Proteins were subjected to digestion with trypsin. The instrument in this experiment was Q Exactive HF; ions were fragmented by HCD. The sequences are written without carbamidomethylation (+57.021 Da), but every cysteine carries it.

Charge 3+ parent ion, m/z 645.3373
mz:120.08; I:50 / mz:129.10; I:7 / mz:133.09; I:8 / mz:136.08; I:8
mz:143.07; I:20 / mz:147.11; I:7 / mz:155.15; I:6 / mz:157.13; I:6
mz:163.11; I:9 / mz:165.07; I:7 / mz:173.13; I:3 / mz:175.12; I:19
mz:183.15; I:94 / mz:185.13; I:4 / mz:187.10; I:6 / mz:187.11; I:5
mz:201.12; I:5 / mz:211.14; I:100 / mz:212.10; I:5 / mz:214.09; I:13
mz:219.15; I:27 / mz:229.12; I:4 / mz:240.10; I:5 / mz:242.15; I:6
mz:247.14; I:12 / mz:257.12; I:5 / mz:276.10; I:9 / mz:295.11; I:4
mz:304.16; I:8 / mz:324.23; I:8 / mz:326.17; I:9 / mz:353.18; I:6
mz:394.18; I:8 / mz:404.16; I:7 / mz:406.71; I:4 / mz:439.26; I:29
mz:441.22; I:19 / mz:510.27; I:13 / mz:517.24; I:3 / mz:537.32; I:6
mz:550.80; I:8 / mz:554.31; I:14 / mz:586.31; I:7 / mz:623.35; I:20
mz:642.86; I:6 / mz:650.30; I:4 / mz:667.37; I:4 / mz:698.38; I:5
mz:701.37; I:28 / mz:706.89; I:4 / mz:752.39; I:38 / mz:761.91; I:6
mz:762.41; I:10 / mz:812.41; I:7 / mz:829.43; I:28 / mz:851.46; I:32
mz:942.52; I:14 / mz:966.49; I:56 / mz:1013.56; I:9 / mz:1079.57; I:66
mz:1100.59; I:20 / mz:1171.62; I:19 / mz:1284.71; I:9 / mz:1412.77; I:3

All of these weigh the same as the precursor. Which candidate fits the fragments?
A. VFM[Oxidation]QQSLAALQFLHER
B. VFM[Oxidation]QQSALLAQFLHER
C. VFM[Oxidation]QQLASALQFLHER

Candidate C.

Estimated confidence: near certain
Interpreted peaks:
120.08	imm F
175.12	y1
219.15	a2
247.14	b2
304.16	y2
394.18	b3
404.16	internal M[Oxidation]QQ
406.71	y6-NH3++
441.22	y3
517.24	internal M[Oxidation]QQL
550.80	y9++
554.31	y4
586.31	y10++
642.86	y11++
650.30	b5
698.38	y12-NH3++
701.37	y5
706.89	y12++
761.91	y13-H2O++
762.41	y13-NH3++
812.41	y6-NH3
829.43	y6
942.52	y7
1013.56	y8
1100.59	y9
1171.62	y10
1284.71	y11
1412.77	y12